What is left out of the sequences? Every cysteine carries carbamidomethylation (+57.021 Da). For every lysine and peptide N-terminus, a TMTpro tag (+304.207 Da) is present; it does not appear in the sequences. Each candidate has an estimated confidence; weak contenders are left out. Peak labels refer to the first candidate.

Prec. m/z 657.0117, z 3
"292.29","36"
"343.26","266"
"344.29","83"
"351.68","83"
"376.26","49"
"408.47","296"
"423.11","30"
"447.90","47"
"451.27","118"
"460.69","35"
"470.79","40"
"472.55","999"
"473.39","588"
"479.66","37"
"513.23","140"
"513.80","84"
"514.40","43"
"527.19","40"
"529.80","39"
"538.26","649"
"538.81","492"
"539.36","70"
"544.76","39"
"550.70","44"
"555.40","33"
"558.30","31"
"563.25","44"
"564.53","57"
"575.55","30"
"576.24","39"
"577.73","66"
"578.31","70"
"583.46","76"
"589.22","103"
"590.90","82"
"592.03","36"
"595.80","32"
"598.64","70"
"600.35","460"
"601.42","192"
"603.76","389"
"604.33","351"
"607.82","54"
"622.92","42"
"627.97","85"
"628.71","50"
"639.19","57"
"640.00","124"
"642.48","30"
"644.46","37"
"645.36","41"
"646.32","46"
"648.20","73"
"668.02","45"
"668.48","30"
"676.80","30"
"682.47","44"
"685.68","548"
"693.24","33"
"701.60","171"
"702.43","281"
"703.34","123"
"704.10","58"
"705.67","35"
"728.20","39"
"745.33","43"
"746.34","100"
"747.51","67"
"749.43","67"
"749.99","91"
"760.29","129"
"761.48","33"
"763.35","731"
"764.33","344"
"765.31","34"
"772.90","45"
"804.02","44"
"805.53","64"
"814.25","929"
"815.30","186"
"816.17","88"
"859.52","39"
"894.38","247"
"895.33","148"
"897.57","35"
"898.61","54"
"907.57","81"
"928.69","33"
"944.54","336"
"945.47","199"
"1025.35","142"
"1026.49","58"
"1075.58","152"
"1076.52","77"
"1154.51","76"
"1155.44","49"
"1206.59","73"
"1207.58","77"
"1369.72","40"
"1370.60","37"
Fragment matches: y3 at 343.26; y5 at 600.35; y6 at 763.35; y7 at 894.38; y8 at 1025.35; y8 2+ at 513.23; y9 at 1154.51; y9 2+ at 577.73; b3 at 589.22; b4 at 702.43; b4 2+ at 351.68; b5 2+ at 408.47; b6 at 944.54; b7 at 1075.58; b7 2+ at 538.26; b8 at 1206.59; b8 2+ at 603.76; b9 at 1369.72; b9 2+ at 685.68; b10 2+ at 749.43; b11 2+ at 814.25; y6-H2O at 745.33; y6-NH3 at 746.34; y5 13C at 601.42; b4 13C at 703.34; y6 13C at 764.33; y7 13C at 895.33; b6 13C at 945.47; y8 13C at 1026.49; b7 13C at 1076.52; y9 13C at 1155.44; b9 13C at 1370.60
Proposed sequence: LGNLLEMMYQEPAR [99%]
Theoretical neutral mass: 1968.0133 Da
Intensity explained: 55%
Backbone bonds with an ion: 9 of 13
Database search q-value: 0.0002
Taxon: Mus musculus
Precursor neutral mass: 1968.013 Da

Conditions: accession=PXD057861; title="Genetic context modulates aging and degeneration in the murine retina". The biological source of the sample is Mus musculus. Recorded for this sample: material: retina; mixed conditions: nine mouse strains at 4, 12 and 18 months, both sexes, plus pooled carrier channel. The enzyme used for digestion was trypsin. Mass spectrometer Orbitrap Eclipse, fragmentation CID. Fragment tolerance: 0.5 m/z.